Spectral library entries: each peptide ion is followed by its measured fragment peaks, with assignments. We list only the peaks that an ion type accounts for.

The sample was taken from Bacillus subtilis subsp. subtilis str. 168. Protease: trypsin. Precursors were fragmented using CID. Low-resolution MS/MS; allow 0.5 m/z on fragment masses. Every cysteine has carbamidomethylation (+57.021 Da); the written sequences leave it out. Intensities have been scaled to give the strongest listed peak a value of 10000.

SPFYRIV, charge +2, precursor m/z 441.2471
1) 157.04/1342 a2
2) 185.06/1542 b2
3) 231.21/243 y2
4) 314.11/355 b3-H2O
5) 332.13/1569 b3
6) 349.31/7979 y5++
7) 382.77/2078 b6++
8) 387.22/1998 y3
9) 388.23/405 y3 isotope
10) 397.87/10000 y6++
11) 432.19/8047 precursor-H2O++
12) 495.27/679 b4
13) 550.31/6099 y4
14) 551.36/1588 y4 isotope
15) 651.38/930 b5
16) 697.39/9097 y5
17) 698.41/2866 y5 isotope
18) 764.43/1127 b6
19) 765.47/345 b6 isotope
P(correct): 0.99

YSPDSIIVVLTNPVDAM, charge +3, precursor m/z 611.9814
1) 221.10/1527 y2
2) 251.06/1115 b2
3) 438.49/1266 b8++
4) 487.65/4543 b9++
5) 532.35/2078 y5
6) 544.44/5679 b10++
7) 585.82/1024 b11-H2O++
8) 594.58/10000 b11++
9) 646.35/2664 y6
10) 663.29/1615 b6
11) 747.34/4326 y7
12) 748.35/1238 y7 isotope
13) 776.39/2795 b7
14) 777.48/1077 b7 isotope
15) 843.15/6182 b16++
16) 860.39/2510 y8
17) 875.52/4329 b8
18) 876.42/1683 b8 isotope
19) 974.54/8286 b9
20) 975.63/2588 b9 isotope
21) 1087.75/1677 b10
22) 1088.71/1036 b10 isotope
P(correct): 0.99